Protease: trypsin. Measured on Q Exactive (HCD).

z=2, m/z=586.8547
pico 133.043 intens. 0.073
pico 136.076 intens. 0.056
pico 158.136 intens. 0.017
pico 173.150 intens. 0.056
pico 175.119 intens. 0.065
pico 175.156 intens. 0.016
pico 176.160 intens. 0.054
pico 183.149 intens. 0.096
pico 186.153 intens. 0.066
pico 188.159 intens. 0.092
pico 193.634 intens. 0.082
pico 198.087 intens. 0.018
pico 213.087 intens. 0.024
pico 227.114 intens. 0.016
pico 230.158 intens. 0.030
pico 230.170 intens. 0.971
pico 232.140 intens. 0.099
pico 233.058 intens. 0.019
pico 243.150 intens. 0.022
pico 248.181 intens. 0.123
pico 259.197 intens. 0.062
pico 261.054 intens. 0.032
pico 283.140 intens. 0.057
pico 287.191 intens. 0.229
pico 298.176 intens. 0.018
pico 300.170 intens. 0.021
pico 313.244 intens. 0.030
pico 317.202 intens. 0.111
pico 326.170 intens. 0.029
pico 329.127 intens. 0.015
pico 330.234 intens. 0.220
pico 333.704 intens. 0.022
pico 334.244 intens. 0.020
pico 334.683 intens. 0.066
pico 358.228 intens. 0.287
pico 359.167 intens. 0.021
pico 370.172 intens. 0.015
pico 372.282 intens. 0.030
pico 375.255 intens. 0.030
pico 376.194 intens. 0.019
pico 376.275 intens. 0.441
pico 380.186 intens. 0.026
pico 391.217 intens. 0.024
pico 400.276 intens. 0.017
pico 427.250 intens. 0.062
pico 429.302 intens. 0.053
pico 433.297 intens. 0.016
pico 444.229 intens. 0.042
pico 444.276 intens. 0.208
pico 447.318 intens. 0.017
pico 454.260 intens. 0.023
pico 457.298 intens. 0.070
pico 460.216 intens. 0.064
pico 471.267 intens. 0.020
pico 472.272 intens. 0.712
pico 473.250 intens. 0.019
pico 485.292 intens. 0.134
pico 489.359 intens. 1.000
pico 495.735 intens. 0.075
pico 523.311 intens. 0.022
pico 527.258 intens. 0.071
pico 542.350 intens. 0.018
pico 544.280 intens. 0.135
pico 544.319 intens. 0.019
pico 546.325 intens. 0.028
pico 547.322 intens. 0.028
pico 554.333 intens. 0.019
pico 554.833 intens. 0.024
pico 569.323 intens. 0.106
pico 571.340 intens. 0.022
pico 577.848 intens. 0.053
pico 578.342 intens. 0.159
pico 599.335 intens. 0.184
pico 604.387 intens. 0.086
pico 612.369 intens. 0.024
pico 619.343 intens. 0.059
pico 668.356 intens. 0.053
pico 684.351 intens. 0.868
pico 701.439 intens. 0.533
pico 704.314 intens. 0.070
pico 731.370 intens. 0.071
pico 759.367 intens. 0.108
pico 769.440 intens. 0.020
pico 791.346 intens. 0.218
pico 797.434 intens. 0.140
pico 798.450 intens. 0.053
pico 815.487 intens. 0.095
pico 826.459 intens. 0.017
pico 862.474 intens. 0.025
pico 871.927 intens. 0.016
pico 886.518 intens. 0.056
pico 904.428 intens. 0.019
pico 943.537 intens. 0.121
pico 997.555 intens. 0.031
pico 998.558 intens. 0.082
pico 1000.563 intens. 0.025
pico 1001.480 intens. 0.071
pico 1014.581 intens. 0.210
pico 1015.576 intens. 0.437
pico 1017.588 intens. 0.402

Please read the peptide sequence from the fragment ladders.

Precursor m/z 586.8547 at 2+ works out to 1171.695 Da neutral mass.

Stepping through the y ions from the C-terminus, beginning from water plus a proton (19.018):
y1 376.275: +357.257 = K(+229.16)
y2 489.359: +113.084 = L/I
y3 604.387: +115.028 = D
y4 701.439: +97.052 = P
y5 815.487: +114.048 = N
y6 886.518: +71.031 = A
Spacing between the final y ion and MH+: 286.18 = G with the terminal +229.16

b ladder (N-terminus first), start = proton (1.007):
b1 287.191: +286.184 = G with the terminal +229.16
b2 358.228: +71.037 = A
b3 472.272: +114.044 = N
b4 569.323: +97.051 = P
b5 684.351: +115.028 = D
b6 797.434: +113.083 = L/I
Remaining mass between the last b ion and MH+ - H2O: 357.26 = K(+229.16)

We match the spectrum to [+229.1629]-GANPDLK[+229.1629], calculated mass 1171.697 Da. The mass differences alone cannot distinguish L from I.

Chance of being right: 99%
Peak identities:
  213.087 PD internal
  230.170 whole tag
  259.197 a1
  283.140 ANP internal
  287.191 b1
  326.170 PDL internal
  330.234 a2
  358.228 b2
  376.275 y1
  444.276 a3
  454.260 b3-H2O
  472.272 b3
  489.359 y2
  569.323 b4
  577.848 parent-H2O(2+)
  578.342 parent-NH3(2+)
  604.387 y3
  684.351 b5
  701.439 y4
  769.440 a6
  797.434 b6
  798.450 y5-NH3
  815.487 y5
  886.518 y6